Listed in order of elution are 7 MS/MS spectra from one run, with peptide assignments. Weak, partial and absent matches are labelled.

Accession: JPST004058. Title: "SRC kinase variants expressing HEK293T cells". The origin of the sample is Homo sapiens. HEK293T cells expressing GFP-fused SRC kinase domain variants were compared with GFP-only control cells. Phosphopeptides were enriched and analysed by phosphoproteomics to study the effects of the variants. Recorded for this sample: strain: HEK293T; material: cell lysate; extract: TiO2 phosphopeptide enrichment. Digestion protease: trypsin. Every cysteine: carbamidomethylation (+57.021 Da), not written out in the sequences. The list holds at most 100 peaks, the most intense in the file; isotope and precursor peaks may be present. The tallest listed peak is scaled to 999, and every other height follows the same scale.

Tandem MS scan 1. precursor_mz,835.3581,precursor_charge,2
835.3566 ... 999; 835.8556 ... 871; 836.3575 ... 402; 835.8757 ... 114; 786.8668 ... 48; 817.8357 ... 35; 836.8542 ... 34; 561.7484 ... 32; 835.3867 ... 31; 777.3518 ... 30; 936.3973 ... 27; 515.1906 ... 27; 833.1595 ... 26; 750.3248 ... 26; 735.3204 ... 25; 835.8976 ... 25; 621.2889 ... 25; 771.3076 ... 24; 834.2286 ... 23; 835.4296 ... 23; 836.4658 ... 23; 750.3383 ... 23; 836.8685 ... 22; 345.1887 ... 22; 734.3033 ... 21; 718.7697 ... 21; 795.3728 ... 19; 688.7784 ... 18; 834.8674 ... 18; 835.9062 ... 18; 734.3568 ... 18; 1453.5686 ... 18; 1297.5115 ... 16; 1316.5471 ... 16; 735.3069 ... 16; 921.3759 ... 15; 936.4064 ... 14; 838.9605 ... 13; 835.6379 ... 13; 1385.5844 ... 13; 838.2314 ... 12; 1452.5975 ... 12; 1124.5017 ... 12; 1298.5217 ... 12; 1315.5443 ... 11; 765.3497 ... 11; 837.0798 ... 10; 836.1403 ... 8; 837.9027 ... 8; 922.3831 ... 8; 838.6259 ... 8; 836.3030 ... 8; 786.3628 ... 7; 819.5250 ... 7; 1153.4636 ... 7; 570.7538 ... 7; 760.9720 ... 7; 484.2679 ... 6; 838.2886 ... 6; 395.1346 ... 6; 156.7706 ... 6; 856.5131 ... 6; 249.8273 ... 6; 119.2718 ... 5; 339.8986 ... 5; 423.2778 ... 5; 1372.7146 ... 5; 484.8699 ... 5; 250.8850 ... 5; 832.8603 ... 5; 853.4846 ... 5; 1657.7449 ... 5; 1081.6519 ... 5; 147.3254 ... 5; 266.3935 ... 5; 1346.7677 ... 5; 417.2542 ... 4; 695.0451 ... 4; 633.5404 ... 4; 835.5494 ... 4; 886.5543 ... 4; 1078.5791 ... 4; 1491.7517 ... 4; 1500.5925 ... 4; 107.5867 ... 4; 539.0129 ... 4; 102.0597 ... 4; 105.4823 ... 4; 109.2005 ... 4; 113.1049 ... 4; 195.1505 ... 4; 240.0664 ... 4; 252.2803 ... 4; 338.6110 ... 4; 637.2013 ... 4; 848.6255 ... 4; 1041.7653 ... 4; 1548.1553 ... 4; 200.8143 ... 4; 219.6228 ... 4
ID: FHAQHEGESVSY(+79.97)AK (high)
Protein match: Nuclear receptor coactivator 2 (NCOA2, Q15596) | Neutral mass: 1668.702 Da
Peak identities: parent²⁺ (835.3566), b10²⁺ (561.7484), b8 (936.3973), b5 (621.2889), b6 (750.3383), y6 (734.3033), y11-NH3 (1297.5115), y6 isotope (735.3069), y12 (1385.5844), y11-NH3 isotope (1298.5217), parent-H3PO4²⁺ (786.3628)

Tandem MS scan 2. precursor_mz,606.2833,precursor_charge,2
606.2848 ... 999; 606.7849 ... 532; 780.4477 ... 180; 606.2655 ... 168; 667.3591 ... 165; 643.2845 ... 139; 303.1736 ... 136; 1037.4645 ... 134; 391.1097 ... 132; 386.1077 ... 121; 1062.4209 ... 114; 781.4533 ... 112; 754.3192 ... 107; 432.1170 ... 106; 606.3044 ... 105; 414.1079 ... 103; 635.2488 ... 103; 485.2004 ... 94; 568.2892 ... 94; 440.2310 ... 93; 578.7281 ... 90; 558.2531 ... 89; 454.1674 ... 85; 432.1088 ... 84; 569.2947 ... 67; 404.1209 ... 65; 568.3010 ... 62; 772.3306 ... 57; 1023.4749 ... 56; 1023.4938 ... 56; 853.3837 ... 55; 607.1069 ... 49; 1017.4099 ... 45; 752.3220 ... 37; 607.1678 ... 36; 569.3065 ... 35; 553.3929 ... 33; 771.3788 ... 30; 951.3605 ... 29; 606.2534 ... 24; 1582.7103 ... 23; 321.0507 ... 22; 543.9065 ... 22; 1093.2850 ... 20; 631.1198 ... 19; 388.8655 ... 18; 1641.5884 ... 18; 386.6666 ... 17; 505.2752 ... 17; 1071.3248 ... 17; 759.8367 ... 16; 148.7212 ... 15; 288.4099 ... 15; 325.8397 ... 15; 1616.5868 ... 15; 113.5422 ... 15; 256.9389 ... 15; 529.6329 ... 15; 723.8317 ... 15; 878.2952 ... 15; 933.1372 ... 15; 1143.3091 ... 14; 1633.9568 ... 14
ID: TSY(+79.97)LVQHQR (very high)
Protein match: Zinc finger protein with KRAB and SCAN domains 4 (ZKSCAN4, Q969J2) | Neutral mass: 1210.552 Da
Peak identities: parent²⁺ (606.2848), parent²⁺ isotope (606.7849), y6 (780.4477), y5 (667.3591), y2 (303.1736), b8 (1037.4645), y6 isotope (781.4533), b6-H2O (754.3192), b3 (432.1170), b3-H2O (414.1079), y4 (568.2892), y3 (440.2310), y4 isotope (569.2947), a3 (404.1209), b6 (772.3306), y7 (1023.4749)

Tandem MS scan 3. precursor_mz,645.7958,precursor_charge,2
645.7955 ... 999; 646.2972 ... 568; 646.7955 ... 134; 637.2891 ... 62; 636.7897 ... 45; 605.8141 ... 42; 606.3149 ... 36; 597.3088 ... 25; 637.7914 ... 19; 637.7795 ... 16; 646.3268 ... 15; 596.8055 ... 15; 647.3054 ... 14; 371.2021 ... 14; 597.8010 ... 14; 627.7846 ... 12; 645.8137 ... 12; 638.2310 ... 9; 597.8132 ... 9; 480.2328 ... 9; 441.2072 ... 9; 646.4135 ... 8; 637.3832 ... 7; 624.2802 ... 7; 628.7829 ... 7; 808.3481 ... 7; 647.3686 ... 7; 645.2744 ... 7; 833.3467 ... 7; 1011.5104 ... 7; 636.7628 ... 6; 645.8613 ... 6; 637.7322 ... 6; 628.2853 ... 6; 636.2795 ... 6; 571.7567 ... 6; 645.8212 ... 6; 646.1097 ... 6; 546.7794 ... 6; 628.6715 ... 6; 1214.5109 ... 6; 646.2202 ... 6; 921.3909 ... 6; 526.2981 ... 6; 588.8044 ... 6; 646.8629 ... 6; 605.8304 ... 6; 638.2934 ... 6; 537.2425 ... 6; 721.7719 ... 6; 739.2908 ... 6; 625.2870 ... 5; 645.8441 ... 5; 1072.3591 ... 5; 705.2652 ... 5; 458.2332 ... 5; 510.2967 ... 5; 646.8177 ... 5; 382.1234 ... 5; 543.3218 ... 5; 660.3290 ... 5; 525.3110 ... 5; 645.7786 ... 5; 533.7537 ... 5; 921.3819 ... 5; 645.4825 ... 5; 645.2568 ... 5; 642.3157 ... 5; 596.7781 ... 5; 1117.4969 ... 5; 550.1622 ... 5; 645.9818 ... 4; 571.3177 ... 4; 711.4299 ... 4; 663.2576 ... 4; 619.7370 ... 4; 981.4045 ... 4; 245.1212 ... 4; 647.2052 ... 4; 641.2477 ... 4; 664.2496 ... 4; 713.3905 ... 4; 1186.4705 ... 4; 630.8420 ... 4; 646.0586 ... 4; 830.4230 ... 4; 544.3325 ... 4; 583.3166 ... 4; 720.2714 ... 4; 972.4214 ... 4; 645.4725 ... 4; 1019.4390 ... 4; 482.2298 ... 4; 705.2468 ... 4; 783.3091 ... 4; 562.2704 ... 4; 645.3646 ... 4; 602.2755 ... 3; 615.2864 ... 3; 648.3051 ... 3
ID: RDVSLGTY(+79.97)GSR (very high)
Protein match: 182 kDa tankyrase-1-binding protein (TNKS1BP1, Q9C0C2) | Neutral mass: 1289.577 Da
Peak identities: parent²⁺ (645.7955), parent-NH3²⁺ (637.2891), parent-H2O²⁺ (636.7897), parent-H3PO4²⁺ (596.8055), b3 (371.2021), b4-NH3 (441.2072), y7 (833.3467), b4 (458.2332), a5 (543.3218), b5 (571.3177), y5 (663.2576), y2-NH3 (245.1212), y6 (720.2714), b8 (972.4214), y9 (1019.4390)

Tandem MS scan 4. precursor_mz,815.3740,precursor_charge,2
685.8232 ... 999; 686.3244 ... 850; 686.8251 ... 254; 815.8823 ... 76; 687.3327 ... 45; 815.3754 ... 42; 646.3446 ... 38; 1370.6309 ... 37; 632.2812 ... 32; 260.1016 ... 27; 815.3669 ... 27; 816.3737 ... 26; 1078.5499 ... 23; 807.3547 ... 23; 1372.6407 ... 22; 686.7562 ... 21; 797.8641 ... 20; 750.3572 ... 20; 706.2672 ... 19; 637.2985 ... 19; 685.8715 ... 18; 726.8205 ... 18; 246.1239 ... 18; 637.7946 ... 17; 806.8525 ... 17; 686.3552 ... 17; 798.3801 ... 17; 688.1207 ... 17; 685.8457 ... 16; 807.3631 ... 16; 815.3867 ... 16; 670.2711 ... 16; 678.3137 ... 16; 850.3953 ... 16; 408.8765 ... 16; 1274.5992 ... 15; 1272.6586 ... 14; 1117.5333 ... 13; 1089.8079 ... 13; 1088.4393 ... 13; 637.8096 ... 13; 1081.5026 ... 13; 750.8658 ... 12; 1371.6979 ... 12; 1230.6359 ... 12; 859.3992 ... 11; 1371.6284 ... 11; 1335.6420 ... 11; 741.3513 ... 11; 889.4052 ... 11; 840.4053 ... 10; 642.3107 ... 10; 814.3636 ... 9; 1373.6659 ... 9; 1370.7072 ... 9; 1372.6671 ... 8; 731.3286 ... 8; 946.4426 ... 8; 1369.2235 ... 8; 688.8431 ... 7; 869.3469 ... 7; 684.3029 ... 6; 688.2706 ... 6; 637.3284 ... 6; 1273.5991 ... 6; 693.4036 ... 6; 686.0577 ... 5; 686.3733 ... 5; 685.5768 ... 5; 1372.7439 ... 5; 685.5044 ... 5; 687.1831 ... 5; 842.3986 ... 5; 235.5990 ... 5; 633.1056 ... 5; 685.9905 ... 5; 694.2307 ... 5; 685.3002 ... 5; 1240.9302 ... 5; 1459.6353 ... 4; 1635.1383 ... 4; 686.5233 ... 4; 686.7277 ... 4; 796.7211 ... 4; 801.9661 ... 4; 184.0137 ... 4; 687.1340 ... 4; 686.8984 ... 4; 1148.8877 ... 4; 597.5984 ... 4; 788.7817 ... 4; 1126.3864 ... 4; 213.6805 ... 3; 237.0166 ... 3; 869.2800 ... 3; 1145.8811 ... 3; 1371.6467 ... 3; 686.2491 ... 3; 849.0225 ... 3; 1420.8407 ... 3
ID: MQPPTESQVT(+79.97)YLR (high); or MQPPTESQVTY(+79.97)LR (very low)
The doubt is over which residue is modified.
Protein match: Probable ATP-dependent RNA helicase DHX37 (DHX37, Q8IY37) | Neutral mass: 1628.733 Da
Peak identities for the first candidate: y11²⁺ (685.8232), y11 (1370.6309), y4 (632.2812), b2 (260.1016), parent²⁺ (815.3669), y9-H3PO4 (1078.5499), parent-NH3²⁺ isotope (807.3547), y10²⁺ (637.2985), y10²⁺ isotope (637.7946), parent-NH3²⁺ (806.8525), y11-H3PO4 (1272.6586), b10-H3PO4 (1081.5026), y6 (859.3992), y11 isotope (1371.6284), y12-NH3²⁺ (741.3513), internal PTESQV (642.3107), y7 (946.4426), b6 (684.3029), y10 (1273.5991), b6 isotope (685.3002)

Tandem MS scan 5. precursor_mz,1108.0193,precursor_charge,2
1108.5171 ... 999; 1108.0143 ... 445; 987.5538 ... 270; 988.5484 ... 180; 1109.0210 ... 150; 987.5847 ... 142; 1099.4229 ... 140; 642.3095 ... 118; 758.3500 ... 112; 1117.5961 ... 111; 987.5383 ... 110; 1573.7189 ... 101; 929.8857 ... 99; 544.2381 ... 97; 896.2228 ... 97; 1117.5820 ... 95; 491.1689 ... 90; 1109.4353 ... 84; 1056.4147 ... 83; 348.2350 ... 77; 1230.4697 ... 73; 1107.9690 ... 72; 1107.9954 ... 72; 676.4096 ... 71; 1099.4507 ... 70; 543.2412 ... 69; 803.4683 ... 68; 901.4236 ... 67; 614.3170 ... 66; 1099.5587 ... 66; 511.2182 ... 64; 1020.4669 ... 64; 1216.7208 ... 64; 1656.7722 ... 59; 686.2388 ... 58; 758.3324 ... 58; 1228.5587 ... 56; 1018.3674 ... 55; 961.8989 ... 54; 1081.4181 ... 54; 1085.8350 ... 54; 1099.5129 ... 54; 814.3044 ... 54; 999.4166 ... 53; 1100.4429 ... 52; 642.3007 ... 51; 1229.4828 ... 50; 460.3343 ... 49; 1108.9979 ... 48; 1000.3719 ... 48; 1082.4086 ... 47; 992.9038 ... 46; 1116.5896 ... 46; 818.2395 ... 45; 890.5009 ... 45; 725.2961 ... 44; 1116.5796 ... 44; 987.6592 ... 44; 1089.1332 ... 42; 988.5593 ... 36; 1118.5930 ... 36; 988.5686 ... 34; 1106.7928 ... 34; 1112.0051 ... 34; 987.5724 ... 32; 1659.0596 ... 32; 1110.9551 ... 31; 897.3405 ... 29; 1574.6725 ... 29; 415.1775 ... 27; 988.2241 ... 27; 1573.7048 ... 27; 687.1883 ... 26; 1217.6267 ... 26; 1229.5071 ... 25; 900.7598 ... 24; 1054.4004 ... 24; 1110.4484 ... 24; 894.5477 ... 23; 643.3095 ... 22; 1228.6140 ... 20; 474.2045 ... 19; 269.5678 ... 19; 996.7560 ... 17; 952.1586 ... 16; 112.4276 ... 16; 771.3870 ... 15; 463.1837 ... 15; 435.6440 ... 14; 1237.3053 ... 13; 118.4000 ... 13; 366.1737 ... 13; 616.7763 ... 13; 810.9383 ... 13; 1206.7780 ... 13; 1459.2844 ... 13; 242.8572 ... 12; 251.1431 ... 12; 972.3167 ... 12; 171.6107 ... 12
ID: DDIAQVDY(+79.97)VEPSQNTISLK (high)
Protein match: Transcription elongation factor SPT5 (SUPT5H, O00267) | Neutral mass: 2214.024 Da
Peak identities: parent²⁺ isotope (1108.5171), parent²⁺ (1108.0143), y9 (987.5538), parent²⁺ 2nd isotope (1109.0210), b9 (1099.4229), b6 (642.3095), y13 (1573.7189), b5 (543.2412), y7 (803.4683), a6 (614.3170), y10-NH3 (1099.5587), b9-H2O (1081.4181), parent-NH3²⁺ (1099.5129), b8 (1000.3719), y10 (1116.5896), y8 (890.5009), b4 (415.1775), b6 isotope (643.3095)

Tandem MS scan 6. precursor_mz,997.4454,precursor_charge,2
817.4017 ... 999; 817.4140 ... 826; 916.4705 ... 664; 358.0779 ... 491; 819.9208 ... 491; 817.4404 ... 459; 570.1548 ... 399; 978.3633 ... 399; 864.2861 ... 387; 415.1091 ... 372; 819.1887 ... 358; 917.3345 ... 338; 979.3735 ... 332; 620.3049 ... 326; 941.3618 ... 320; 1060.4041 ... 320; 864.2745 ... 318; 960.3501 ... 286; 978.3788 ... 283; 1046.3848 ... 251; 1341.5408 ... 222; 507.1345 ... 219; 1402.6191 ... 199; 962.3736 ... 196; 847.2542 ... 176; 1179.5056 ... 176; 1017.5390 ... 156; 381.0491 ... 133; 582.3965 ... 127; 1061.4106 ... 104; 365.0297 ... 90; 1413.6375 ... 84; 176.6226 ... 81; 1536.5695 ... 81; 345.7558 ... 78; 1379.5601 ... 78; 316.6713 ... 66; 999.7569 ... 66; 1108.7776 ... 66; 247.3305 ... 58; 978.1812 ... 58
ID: Y(+79.97)NTEEFITVYPTDPPK (high)
Protein match: Ubiquitin thioesterase otulin (OTULIN, Q96BN8) | Neutral mass: 1992.876 Da
Peak identities: y7 (817.4140), y8 (916.4705), b2 (358.0779), b4-H2O (570.1548), b6 (864.2861), b8-H2O (1060.4041), b7-NH3 (960.3501), b6-NH3 (847.2542), y9 (1017.5390), b8-H2O isotope (1061.4106)

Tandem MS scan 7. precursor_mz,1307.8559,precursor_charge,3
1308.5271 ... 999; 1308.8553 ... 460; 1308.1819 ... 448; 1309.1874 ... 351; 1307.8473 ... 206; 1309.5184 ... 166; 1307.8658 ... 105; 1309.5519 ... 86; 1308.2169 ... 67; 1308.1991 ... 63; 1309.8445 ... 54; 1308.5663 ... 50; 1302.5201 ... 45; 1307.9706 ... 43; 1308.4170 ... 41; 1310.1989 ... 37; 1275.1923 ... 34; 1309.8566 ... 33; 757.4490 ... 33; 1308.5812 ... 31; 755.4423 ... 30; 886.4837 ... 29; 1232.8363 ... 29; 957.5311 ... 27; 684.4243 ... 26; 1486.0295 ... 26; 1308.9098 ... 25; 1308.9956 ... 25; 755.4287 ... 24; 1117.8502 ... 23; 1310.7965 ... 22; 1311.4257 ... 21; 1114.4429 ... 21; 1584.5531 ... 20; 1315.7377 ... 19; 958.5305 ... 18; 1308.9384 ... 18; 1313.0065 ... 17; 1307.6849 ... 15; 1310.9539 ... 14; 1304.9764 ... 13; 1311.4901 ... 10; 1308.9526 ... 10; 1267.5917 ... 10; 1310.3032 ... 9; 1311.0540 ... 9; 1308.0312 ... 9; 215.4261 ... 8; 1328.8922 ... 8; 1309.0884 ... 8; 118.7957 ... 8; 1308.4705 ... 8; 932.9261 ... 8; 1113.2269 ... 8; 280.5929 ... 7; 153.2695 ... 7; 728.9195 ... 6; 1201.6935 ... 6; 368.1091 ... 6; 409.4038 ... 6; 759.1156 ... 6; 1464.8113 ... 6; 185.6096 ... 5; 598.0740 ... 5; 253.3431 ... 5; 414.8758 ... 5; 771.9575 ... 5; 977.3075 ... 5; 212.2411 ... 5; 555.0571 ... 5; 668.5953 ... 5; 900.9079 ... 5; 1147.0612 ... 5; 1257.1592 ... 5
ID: IDEPSTPY(+79.97)HSMMGDDEDACSDTEATEAMAPDILAR (very low); or IDEPST(+79.97)PYHSMMGDDEDACSDTEATEAMAPDILAR (very low); or IDEPSTPYHSMMGDDEDACSDTEAT(+79.97)EAMAPDILAR (very low); or IDEPS(+79.97)TPYHSMMGDDEDACSDTEATEAMAPDILAR (very low)
The doubt is over which residue is modified.
Neutral mass: 3920.546 Da
Peak identities for the first candidate: parent³⁺ (1307.8473), parent-H3PO4³⁺ (1275.1923), y7 (755.4423), y8 (886.4837), y9 (957.5311), y9 isotope (958.5305)